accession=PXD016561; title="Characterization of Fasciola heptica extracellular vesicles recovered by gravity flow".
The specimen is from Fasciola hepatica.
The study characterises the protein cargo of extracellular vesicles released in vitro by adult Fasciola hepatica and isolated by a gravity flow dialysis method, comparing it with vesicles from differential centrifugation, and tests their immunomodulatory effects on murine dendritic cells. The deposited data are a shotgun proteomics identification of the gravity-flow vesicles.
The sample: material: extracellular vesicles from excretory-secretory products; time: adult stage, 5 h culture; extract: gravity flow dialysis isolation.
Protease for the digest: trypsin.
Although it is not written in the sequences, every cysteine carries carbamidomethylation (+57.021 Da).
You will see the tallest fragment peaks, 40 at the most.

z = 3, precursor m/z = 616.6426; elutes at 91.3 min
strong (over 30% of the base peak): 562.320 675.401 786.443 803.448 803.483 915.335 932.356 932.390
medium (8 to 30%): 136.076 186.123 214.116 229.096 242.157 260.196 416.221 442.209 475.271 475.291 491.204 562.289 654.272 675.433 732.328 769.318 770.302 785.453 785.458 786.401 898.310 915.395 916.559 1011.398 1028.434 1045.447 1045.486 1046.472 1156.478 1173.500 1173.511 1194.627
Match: NVNNPDDYIQLSSQLK
Certainty: 99%
Chemical formula: C79H126N22O29 | Mass error: -0.1 ppm | Explained intensity: 70% | Bond coverage: 10 of 15 | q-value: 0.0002 | Protein match: EF-hand domain-containing protein (D915_003074, A0A4E0RHQ2) | Position in protein: 127-142 | Organism: Fasciola hepatica | Measured neutral mass: 1846.906 Da | Order taken from the database: N1-V2, P5-D6, S13-Q14, L15-K16
Ions assigned:
136.076,imm(Y)
186.123,a2
214.116,b2
260.196,y2
442.209,b4
475.291,y4
562.320,y5
654.272,b6
675.401,y6
769.318,b7
785.453,y7-18
786.443,y7-17
803.448,y7
915.335,b8-17
916.559,y8
932.390,b8
1028.434,b9-17
1045.447,b9
1156.478,b10-17
1173.511,b10
1194.627,y10